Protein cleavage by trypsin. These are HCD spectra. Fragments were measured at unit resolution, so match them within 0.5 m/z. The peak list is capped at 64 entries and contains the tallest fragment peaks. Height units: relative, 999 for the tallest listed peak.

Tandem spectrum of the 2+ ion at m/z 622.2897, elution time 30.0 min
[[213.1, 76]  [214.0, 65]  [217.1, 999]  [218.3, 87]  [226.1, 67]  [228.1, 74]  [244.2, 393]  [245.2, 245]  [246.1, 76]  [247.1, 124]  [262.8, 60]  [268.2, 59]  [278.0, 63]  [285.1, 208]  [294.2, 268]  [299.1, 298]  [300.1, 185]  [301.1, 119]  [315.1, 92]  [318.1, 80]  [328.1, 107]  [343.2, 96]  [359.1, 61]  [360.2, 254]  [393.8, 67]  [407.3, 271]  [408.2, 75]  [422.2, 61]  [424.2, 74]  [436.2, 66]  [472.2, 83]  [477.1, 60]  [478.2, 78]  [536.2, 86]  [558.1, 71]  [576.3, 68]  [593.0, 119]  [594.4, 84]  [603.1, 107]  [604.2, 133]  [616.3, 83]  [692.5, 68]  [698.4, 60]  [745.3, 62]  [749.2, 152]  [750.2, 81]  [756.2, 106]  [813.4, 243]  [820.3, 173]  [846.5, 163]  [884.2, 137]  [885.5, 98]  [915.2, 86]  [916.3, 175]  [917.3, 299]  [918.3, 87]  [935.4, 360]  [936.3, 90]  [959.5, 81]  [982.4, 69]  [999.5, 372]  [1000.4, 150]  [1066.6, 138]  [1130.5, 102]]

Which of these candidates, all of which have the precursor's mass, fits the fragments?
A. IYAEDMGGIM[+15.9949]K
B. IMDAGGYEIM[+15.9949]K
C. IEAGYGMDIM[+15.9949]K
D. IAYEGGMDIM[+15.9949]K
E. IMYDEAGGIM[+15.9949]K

B fits best.

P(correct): 99%
Peaks accounted for: a2 217.1, y9 999.5, y3 407.3, y2 294.2, b3 360.2, b2 245.2, y7 813.4, y9 iso1 1000.4, y10 1130.5, y4 536.2, y3 iso1 408.2, y9-NH3 982.4